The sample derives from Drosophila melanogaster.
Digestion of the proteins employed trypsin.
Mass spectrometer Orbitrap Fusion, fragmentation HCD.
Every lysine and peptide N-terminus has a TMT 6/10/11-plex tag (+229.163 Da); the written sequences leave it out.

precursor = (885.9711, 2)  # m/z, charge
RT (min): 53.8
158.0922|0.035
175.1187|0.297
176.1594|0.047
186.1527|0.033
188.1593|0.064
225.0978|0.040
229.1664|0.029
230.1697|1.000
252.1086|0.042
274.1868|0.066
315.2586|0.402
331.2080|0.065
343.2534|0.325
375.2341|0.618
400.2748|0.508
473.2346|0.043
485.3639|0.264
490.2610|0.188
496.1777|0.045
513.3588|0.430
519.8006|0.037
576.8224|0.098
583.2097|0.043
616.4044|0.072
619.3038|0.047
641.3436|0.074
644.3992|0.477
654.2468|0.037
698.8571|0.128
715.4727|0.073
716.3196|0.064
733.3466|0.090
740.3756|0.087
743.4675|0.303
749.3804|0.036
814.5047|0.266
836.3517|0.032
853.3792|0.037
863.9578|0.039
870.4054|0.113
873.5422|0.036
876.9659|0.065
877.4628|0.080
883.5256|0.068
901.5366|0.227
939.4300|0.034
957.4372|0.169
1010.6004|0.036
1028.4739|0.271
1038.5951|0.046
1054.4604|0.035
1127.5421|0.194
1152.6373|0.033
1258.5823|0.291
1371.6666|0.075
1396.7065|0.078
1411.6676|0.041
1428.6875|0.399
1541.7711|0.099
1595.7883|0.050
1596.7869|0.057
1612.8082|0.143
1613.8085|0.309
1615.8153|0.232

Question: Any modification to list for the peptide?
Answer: Modifications to report: none.

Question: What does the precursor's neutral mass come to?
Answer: 1769.928 Da. Working: subtract the proton mass 1.00728 from the m/z, then multiply by 2.

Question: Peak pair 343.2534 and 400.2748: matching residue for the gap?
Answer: A difference of 57.0214 is observed; it matches glycine (G), residue mass 57.0215.

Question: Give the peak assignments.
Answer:
- 175.1187: y1
- 274.1868: y2
- 375.2341: y3
- 490.2610: y4
- 619.3038: y5
- 733.3466: y6
- 870.4054: y7
- 957.4372: y8
- 1028.4739: y9
- 1127.5421: y10
- 1258.5823: y11
- 1371.6666: y12
- 1428.6875: y13
- 343.2534: b1
- 400.2748: b2
- 513.3588: b3
- 644.3992: b4
- 743.4675: b5
- 814.5047: b6
- 901.5366: b7
- 1038.5951: b8
- 519.8006: b8++
- 1152.6373: b9
- 576.8224: b9++
- 641.3436: b10++
- 1396.7065: b11
- 698.8571: b11++
- 749.3804: b12++
- 158.0922: y1-NH3
- 473.2346: y4-NH3
- 716.3196: y6-NH3
- 853.3792: y7-NH3
- 939.4300: y8-H2O
- 1411.6676: y13-NH3
- 883.5256: b7-H2O
- 740.3756: b12-H2O++
- 315.2586: a1
- 485.3639: a3
- 616.4044: a4
- 715.4727: a5
- 873.5422: a7
- 1010.6004: a8
- 876.9659: p-H2O++
- 877.4628: p-NH3++
- 225.0978: SH internal
- 252.1086: HN internal
- 496.1777: HNED internal
- 230.1697: intact tag

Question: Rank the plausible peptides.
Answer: IGIMVASHNEDTVR 99%

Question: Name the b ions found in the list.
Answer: b1, b2, b3, b4, b5, b6, b7, b8, b9, b10, b11 and b12.